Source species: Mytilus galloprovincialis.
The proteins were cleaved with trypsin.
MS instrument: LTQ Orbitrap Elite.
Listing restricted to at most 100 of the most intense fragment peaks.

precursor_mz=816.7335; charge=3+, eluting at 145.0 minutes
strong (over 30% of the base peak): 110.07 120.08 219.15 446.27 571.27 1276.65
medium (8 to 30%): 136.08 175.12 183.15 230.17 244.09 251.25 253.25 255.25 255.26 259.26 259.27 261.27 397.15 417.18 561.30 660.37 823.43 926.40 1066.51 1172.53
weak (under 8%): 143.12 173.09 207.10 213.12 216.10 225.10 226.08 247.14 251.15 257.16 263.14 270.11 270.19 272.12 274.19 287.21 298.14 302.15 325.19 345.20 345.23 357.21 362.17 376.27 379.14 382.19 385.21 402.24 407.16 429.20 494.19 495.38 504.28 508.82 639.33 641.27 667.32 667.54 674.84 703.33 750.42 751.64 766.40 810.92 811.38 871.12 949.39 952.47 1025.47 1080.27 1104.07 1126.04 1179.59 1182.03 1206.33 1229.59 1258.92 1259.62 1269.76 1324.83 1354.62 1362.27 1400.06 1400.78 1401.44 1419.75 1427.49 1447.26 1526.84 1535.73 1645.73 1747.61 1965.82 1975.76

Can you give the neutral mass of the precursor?
With 1.00728 as the proton mass, (m/z − 1.00728) × 3 = 2447.179 Da.

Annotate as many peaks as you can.
175.12 y1+, 274.19 y2+, 345.23 y3+, 446.27 y4+, 561.30 y5+, 660.37 y6+, 823.43 y7+, 952.47 y8+, 1066.51 y9+, 1179.59 y10+, 1276.65 y11+, 1535.73 y14+, 247.14 b2+, 362.17 b3+, 1172.53 b11+, 257.16 y2-NH3+, 1259.62 y11-NH3+, 219.15 a2+, 173.09 int TA, 216.10 int NE-CO, 225.10 int HS, 226.08 int NE-H2O, 244.09 int NE, 251.15 int IH, 263.14 int YV, 270.11 int GDP, 272.12 int VDG, 302.15 int GLM, 325.19 int PIN, 382.19 int MIH, 385.21 int VDGL, 397.15 int HSGD, 407.16 int NEY, 417.18 int DGLM, 110.07 immonium H, 120.08 immonium F, 136.08 immonium Y

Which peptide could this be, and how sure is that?
FVDGLMIHSGDPINEYVDTAVR [99%]

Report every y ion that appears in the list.
y1, y2, y3, y4, y5, y6, y7, y8, y9, y10, y11 and y14.

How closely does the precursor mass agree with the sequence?
Theory gives m/z 816.7336; the error is then -0.2 ppm.